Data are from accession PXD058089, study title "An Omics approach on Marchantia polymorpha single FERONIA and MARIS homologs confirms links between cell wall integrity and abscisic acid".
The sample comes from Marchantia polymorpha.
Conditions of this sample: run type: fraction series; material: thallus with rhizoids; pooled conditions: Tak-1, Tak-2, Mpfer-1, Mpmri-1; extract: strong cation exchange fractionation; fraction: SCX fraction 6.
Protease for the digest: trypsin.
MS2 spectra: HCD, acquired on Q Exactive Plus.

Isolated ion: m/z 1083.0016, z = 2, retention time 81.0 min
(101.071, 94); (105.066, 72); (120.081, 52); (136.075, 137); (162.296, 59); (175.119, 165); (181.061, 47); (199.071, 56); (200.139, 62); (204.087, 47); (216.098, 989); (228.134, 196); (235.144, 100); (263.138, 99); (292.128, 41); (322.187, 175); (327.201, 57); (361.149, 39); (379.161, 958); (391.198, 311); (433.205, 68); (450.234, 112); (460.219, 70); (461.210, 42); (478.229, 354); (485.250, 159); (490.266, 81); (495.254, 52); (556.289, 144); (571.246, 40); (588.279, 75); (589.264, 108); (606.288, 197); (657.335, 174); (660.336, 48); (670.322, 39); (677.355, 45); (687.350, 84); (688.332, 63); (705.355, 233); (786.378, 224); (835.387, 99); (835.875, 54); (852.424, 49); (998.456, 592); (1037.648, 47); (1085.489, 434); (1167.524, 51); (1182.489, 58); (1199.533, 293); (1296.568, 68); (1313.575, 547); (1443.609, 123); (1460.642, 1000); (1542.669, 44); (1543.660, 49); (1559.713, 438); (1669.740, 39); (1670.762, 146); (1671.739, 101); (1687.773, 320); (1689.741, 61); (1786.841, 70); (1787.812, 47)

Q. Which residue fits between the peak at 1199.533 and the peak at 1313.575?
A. Gap 114.042: asparagine (N), residue mass 114.043.

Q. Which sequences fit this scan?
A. SQYVQVFNNSPDETAYFR
Chance of being right: 99%
Other candidates: n/a

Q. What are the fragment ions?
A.
imm(Q): 101.07
imm(F): 120.08
imm(Y): 136.08
y1: 175.12
b2-NH3: 199.07
internal VQ-CO: 200.14
b2: 216.10
internal VQ: 228.13
internal YV-CO: 235.14
internal YV: 263.14
internal QY: 292.13
y2: 322.19
internal VQV: 327.20
b3-H2O: 361.15
b3: 379.16
internal QYV: 391.20
a4: 450.23
b4-H2O: 460.22
b4: 478.23
y3: 485.25
internal YVQV: 490.27
y4: 556.29
b5-H2O: 588.28
b5-NH3: 589.26
b5: 606.29
y5: 657.34
b6-H2O: 687.35
b6-NH3: 688.33
b6: 705.36
y6: 786.38
y14-NH3++: 835.88
b7: 852.42
y8: 998.46
y9: 1085.49
y10: 1199.53
y11: 1313.58
y12-NH3: 1443.61
y12: 1460.64
y13: 1559.71
y14: 1687.77
y15: 1786.84